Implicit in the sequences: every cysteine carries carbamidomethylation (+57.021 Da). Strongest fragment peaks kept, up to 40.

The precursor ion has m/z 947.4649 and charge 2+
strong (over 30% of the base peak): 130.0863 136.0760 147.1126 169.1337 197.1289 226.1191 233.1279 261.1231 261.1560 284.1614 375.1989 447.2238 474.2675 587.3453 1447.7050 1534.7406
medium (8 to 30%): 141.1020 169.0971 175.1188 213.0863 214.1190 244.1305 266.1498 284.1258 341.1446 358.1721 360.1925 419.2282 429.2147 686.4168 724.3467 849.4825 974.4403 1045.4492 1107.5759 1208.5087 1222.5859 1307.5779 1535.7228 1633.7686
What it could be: {"YPVSPQDEEYVLVNNK": "very high, 98%"}
Mods: none; Elemental formula: C85H128N20O29; Calculated monoisotopic mass: 1892.9156 Da; Precursor mass error: -0.2 ppm; Matched intensity: 90%; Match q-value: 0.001; Protein: Joining chain of multimeric IgA and IgM (JCHAIN, A0A674GW10); Location: 34-49; Organism: Taeniopygia guttata; Measured neutral mass: 1892.915 Da; Peptide ends: one end was not made by the enzyme
Peak labels: y1-NH3 (130.0863), Imm-Y (136.0760), y1 (147.1126), internal-PV-CO (169.1337), internal-PV (197.1289), internal-VN (214.1190), internal-PQ (226.1191), a2 (233.1279), y2-NH3 (244.1305), b2 (261.1231), y2 (261.1560), internal-PVS-H2O (266.1498), internal-PVS (284.1614), internal-PQD (341.1446), y3-NH3 (358.1721), b3 (360.1925), y3 (375.1989), a4 (419.2282), b4-H2O (429.2147), b4 (447.2238), y4 (474.2675), y5 (587.3453), y6 (686.4168), y12^2 (724.3467), y7 (849.4825), b9 (1045.4492), y9 (1107.5759), b10 (1208.5087), y10 (1222.5859), b11 (1307.5779), y12 (1447.7050), y13 (1534.7406), b14 (1633.7686)

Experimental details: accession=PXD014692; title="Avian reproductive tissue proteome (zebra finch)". The sample was sourced from Taeniopygia guttata. Conditions of this sample: run type: fraction series; extract: RIPA buffer protein extract, SDS-PAGE in-gel tryptic digest. Protease: trypsin. Acquisition details: instrument Q Exactive, fragmentation HCD.